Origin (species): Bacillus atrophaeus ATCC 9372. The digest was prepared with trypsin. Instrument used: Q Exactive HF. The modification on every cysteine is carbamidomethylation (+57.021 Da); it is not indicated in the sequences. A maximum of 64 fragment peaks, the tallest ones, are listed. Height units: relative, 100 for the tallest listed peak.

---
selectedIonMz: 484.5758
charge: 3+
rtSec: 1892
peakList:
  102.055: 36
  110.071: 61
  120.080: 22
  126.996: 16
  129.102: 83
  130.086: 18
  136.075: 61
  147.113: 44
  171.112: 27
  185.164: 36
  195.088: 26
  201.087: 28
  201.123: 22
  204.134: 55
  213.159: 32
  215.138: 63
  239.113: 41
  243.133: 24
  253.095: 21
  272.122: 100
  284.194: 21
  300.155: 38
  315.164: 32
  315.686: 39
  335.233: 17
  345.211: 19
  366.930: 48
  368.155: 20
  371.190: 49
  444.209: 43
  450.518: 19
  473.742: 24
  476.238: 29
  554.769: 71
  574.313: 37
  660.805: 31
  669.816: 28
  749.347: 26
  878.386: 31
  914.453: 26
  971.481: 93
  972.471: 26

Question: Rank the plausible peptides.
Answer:
1. LETHGPNELQEGK (prob. 99%)

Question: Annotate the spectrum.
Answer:
971.48	y9
129.10	y1-18
554.77	y10^2
215.14	a2
110.07	imm. H
204.13	y2
371.19	int(ELQ)
147.11	y1
444.21	y4-17
239.11	int(TH)
574.31	y5
102.06	imm. E
315.16	y3-18
878.39	b8
660.81	y12-18^2
669.82	y12^2
749.35	b7
914.45	y8
195.09	int(HG)
243.13	b2
368.16	int(ETH)
130.09	y1-17

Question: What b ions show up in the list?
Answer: b2, b7 and b8.

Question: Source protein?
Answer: P-type calcium transport ATPase (BATR1942_05620, A0ABN3ZBE9), residues 32 to 44.